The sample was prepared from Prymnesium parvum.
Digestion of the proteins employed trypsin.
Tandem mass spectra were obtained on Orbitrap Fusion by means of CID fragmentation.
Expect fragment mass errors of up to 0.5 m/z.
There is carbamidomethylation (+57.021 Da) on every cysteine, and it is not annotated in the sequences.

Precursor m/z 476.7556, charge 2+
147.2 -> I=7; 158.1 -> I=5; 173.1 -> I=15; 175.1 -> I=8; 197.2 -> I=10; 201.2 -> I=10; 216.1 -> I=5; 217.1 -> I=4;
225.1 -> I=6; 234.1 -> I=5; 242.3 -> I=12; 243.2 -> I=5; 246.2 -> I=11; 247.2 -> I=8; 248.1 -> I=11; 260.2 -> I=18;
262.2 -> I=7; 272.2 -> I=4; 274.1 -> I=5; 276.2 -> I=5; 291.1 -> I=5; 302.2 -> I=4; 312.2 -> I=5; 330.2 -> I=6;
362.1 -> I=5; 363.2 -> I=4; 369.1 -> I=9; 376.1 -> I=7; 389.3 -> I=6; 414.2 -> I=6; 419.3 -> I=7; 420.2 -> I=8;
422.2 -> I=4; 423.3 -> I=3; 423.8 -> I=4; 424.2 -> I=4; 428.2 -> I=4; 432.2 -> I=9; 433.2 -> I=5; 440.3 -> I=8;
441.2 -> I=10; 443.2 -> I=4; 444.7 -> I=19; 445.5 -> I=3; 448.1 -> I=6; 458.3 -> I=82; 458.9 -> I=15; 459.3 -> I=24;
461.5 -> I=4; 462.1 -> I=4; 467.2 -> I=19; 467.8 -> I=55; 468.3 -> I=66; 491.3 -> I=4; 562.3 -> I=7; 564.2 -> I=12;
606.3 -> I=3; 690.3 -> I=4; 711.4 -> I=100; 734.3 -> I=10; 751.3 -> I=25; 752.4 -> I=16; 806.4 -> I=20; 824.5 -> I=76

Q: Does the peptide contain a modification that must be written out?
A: No modification to report.

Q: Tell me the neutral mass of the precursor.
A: Taking the proton mass 1.00728 off the m/z and then multiplying by 2 gives 951.497 Da.

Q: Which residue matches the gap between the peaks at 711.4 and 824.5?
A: The spacing comes out at 113.1. That corresponds to leucine or isoleucine (L/I), residue mass 113.1.

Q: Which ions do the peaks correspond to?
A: 147.2: y1, 262.2: y2, 564.2: y6, 711.4: y7, 824.5: y8, 242.3: b2, 389.3: b3, 806.4: b8, 302.2: y3-NH3, 225.1: b2-NH3, 467.8: parent-H2O++

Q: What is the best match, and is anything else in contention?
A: KIFTSGGDK
Estimated probability: 99%
Not ruled out: none close

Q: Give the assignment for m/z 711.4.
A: m/z 711.4 = y7; the last 7 residues (FTSGGDK), charge 1+.

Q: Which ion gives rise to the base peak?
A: The peak at m/z 711.4 belongs to y7, i.e. the last 7 residues (FTSGGDK), charge 1+.